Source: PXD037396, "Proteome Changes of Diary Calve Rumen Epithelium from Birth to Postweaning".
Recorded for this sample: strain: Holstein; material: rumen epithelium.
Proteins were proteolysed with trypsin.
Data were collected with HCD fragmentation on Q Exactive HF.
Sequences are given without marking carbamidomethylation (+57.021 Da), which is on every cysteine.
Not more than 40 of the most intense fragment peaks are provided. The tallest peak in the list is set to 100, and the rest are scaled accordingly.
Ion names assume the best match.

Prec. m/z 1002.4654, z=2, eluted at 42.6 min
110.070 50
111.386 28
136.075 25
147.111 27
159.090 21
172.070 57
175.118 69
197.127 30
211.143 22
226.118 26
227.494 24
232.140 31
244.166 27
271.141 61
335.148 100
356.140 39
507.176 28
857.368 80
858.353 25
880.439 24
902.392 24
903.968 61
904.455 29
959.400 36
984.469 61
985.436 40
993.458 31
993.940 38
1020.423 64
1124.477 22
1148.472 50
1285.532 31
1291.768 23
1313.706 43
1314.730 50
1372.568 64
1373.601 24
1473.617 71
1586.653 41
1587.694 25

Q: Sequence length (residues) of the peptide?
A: Residues: 16.

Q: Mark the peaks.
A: 175.118 -> y1 +R, 335.148 -> y2 +C, 857.368 -> y6, 1020.423 -> y7 +Y, 1148.472 -> y8 +Q, 1285.532 -> y9 +H, 1372.568 -> y10 +S, 1473.617 -> y11 +T, 172.070 -> b2 +GN, 271.141 -> b3 +V, 993.458 -> precursor-H2O++, 993.940 -> precursor-NH3++, 110.070 -> imm. H, 136.075 -> imm. Y

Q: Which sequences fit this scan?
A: GNVFLTSHQYPFYDCR
Certainty: fairly confident
Not ruled out: n/a